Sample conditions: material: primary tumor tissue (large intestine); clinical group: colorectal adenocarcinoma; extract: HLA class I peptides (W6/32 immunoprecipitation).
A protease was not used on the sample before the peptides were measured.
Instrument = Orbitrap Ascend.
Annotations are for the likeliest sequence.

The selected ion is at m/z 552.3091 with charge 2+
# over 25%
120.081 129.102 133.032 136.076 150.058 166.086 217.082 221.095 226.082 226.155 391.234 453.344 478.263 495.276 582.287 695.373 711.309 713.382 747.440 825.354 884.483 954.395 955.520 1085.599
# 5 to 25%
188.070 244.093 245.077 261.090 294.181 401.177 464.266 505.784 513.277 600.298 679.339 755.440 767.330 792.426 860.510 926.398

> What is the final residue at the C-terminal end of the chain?
Residue: phenylalanine (F).

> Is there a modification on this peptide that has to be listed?
No, none to report.

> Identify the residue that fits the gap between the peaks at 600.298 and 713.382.
Subtraction gives 113.084, which matches the residue mass of leucine or isoleucine (L/I) (113.084).

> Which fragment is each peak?
y1 +F = 166.09, y2 +K = 294.18, y3 +P = 391.23, y6 +KDI = 747.44, b2 +EN = 244.09, b5 +IKD = 600.30, b6 +I = 713.38, b2-18 = 226.08, b5-18 = 582.29, b6-18 = 695.37, b7-18 = 792.43, immonium F = 120.08

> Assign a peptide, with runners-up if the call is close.
#1 ENIKDIPKF [99%]

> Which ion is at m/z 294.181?
m/z 294.181 is assigned as y2, that is, the last 2 residues (KF), charge 1+.

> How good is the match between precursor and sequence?
Calculated m/z 552.3084 implies an error of +1.3 ppm.